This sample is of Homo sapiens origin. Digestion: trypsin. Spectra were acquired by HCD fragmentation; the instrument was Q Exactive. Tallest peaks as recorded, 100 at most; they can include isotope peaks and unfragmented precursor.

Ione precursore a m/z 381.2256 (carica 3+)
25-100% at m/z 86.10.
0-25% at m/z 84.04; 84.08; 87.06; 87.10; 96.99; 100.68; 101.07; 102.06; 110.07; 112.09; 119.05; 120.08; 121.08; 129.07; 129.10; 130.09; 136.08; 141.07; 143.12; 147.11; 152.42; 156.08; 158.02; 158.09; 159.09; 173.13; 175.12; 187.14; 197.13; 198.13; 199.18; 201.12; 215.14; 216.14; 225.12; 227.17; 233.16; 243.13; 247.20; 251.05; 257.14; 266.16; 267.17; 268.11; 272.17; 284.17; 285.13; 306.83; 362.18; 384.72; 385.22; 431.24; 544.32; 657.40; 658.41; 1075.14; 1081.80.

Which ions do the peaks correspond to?
imm(E-18) = 84.04 | imm(K-17) = 84.08 | imm(L/I) = 86.10 | imm(L/I) M+1 = 87.10 | a1 = 102.06 | imm(H) = 110.07 | imm(F) = 120.08 | imm(F) M+1 = 121.08 | y1-18 = 129.10 | y1-17 = 130.09 | y1 = 147.11 | int II-28 = 199.18 | a2 = 215.14 | a2 M+1 = 216.14 | b2-18 = 225.12 | int II = 227.17 | b2 = 243.13 | int FH-28 = 257.14 | y2-18 = 266.16 | y2-18 M+1 = 267.17 | y2 = 284.17 | int FH = 285.13 | y6-18^2 = 384.72 | y6-18^2 M+1 = 385.22 | y3 = 431.24 | y4 = 544.32 | y5 = 657.40 | y5 M+1 = 658.41

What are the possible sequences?
1. EIIELLFHK (99%)

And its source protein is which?
Guanine nucleotide exchange factor VAV2 (VAV2, P52735), residues 448 to 456.

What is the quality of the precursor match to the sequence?
The expected m/z is 381.2254, making the error +0.6 ppm.